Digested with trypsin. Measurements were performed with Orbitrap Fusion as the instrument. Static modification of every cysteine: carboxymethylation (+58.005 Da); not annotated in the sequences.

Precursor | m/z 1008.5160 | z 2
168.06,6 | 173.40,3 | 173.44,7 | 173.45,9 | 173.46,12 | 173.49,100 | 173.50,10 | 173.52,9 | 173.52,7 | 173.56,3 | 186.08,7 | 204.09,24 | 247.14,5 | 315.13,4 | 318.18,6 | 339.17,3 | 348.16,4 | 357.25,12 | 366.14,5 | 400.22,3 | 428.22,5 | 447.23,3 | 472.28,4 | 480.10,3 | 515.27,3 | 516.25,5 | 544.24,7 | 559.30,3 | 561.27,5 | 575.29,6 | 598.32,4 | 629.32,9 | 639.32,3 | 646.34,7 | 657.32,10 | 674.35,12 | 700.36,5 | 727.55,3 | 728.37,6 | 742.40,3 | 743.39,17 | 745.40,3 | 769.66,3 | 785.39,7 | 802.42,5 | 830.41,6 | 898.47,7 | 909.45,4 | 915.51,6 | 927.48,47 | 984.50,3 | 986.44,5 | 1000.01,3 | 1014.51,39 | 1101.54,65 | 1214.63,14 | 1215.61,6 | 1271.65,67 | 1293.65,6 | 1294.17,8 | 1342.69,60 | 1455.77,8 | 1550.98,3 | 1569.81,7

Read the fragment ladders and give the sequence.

The precursor, m/z 1008.5160 with charge state 2+, has neutral mass 2015.017 Da.

In the y series, reading runs from the C-terminus and begins at water plus a proton (19.018):
y ion 357.25: +338.23 = unidentified residues
y ion 472.28: +115.03 = D
y ion 646.34: +174.06 = maybe S + S
y ion 743.39: +97.05 = P
y ion 830.41: +87.02 = S
y ion 927.48: +97.07 = P
y ion 1014.51: +87.03 = S
y ion 1101.54: +87.03 = S
y ion 1214.63: +113.09 = L/I
y ion 1271.65: +57.02 = G
y ion 1342.69: +71.04 = A
y ion 1455.77: +113.08 = L/I
y ion 1569.81: +114.04 = N
Remaining mass between the last y ion and MH+: 446.21 = unidentified residues

Here is the b series, read from the N-terminus and starting from a proton (1.007):
b2 247.14: +246.13 = a gap, perhaps F + V
b3 318.18: +71.04 = A
b4 447.23: +129.05 = E
b5 561.27: +114.04 = N
b6 674.35: +113.08 = L/I
b ion 802.42: +128.07 = a gap, perhaps Q, or A + G
b ion 915.51: +113.09 = L/I

That gives {246.13}AENLAGLSSPSP{174.06}D{338.23}; these steps do not settle the rest. L = Leu or Ile.

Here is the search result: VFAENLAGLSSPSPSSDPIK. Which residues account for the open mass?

The gap of 246.13 is VF, calculated 246.137.
The gap of 174.06 is SS, calculated 174.064.
The gap of 338.23 is PIK, calculated 338.232.
The whole peptide comes to 2015.021 Da, against 2015.017 measured.

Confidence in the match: 0.99
Assigned peaks: 247.14 is b2 | 315.13 is int. AEN | 318.18 is b3 | 348.16 is int. FAE | 357.25 is y3 | 428.22 is int. AENL | 447.23 is b4 | 472.28 is y4 | 544.24 is b5-NH3 | 561.27 is b5 | 629.32 is y6-NH3 | 646.34 is y6 | 657.32 is b6-NH3 | 674.35 is b6 | 728.37 is b7-NH3 | 743.39 is y7 | 785.39 is b8-NH3 | 802.42 is b8 | 830.41 is y8 | 898.47 is b9-NH3 | 915.51 is b9 | 927.48 is y9 | 1000.01 is precursor-NH3++ | 1014.51 is y10 | 1101.54 is y11 | 1214.63 is y12 | 1271.65 is y13 | 1342.69 is y14 | 1455.77 is y15 | 1569.81 is y16